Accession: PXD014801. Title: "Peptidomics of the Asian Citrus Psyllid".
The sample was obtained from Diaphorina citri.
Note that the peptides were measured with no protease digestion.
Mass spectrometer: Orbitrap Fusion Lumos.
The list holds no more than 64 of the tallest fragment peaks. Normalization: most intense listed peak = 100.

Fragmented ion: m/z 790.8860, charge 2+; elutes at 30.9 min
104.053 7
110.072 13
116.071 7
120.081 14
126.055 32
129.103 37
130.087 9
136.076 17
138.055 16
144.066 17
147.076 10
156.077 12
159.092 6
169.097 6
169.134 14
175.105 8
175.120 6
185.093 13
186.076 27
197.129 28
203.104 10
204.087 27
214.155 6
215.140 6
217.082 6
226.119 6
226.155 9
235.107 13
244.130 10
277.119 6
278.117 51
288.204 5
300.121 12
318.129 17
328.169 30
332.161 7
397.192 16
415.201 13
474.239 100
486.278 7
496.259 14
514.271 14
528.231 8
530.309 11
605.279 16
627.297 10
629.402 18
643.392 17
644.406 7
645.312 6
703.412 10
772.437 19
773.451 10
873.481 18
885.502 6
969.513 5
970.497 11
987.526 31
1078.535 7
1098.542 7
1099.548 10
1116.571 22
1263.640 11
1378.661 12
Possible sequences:
- TTDFENTELNQIR, probability 99%
Mods: none
Error: +6.1 ppm
Share of listed intensity explained: 26%
Bond coverage: 10 of 12
Protein: Uncharacterized protein LOC103514764 (LOC103514764, A0A3Q0J478)
Measured neutral mass: 1579.757 Da
Fragment ions: 120.081 is imm(F) | 175.120 is y1 | 185.093 is b2-H2O | 203.104 is b2 | 288.204 is y2 | 300.121 is b3-H2O | 318.129 is b3 | 530.309 is y4 | 643.392 is y5 | 772.437 is y6 | 873.481 is y7 | 969.513 is y8-H2O | 970.497 is y8-NH3 | 987.526 is y8 | 1099.548 is y9-NH3 | 1116.571 is y9 | 1263.640 is y10 | 1378.661 is y11